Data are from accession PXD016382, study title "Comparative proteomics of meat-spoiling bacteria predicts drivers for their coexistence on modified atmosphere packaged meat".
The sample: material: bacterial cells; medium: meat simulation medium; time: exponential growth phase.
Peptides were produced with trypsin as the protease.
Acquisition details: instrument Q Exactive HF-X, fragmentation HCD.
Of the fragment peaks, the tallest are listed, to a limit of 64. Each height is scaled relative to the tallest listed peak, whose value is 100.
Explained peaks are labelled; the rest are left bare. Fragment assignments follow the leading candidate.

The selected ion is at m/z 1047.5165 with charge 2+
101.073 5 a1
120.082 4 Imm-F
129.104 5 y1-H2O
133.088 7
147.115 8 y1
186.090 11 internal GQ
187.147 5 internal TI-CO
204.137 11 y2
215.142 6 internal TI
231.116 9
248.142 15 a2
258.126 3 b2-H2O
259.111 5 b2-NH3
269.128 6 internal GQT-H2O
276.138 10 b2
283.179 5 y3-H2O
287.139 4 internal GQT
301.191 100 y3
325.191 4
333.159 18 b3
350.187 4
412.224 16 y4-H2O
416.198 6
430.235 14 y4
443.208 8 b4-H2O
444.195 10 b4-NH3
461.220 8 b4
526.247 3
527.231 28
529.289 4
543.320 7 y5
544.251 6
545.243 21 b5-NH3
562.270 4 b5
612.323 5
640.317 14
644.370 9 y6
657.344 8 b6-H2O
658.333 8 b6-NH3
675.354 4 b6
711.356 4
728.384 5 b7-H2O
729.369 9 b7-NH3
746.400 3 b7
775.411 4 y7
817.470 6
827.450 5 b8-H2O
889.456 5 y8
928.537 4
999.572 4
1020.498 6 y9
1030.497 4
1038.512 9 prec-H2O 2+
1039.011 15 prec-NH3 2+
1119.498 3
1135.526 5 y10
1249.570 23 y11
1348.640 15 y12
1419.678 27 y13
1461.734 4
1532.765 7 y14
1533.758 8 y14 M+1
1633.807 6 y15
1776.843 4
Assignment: QFGQTIAVNDMNMTLEPGK
Certainty: 99%
Elemental formula: C89H144N24O30S2
Calculated mass: 2092.9922 Da
Mass error: +12.5 ppm
Cleavages seen: 17 of 18
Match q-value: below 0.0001
Measured neutral mass: 2093.018 Da
Order not fixed by the main ion series: Q1-F2